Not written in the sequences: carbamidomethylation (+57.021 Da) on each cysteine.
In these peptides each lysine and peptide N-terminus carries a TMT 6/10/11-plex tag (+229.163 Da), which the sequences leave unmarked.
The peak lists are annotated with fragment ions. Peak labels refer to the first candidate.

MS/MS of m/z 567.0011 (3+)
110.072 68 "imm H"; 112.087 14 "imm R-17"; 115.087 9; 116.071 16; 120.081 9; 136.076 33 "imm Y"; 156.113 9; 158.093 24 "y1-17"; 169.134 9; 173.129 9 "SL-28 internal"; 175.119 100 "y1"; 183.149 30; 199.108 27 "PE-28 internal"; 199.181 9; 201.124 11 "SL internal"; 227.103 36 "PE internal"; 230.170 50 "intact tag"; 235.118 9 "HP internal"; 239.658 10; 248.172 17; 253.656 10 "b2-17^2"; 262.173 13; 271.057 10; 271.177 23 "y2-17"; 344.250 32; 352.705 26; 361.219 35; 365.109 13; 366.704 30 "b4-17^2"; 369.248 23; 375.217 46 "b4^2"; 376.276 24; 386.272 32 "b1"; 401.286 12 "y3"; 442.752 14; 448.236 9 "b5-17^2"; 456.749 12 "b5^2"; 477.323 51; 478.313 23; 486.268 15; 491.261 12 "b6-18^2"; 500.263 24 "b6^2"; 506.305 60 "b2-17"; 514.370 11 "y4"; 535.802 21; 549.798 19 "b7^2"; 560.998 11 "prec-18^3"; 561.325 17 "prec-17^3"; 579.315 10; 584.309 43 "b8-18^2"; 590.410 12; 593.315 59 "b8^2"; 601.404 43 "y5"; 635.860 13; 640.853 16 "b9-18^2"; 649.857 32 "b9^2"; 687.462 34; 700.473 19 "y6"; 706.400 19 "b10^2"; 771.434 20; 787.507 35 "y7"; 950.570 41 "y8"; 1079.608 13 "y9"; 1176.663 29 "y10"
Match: RHPEYSVSLLLR
Certainty: 99%
Lower-ranked matches: none found
Modifications: only the fixed ones; Chemical formula: C74[13C]4H128N21[15N]O20; Intensity explained: 68%; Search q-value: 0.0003; Source protein: Albumin (ALB, P49064); Taxon: Felis catus; Observed mass: 1697.981 Da

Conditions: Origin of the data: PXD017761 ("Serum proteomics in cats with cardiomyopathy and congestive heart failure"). The sample was sourced from Felis catus. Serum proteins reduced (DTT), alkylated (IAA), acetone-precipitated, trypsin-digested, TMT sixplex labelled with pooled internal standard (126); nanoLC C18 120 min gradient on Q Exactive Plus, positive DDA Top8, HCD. Experimental condition: material: serum. The peptides result from digestion with trypsin.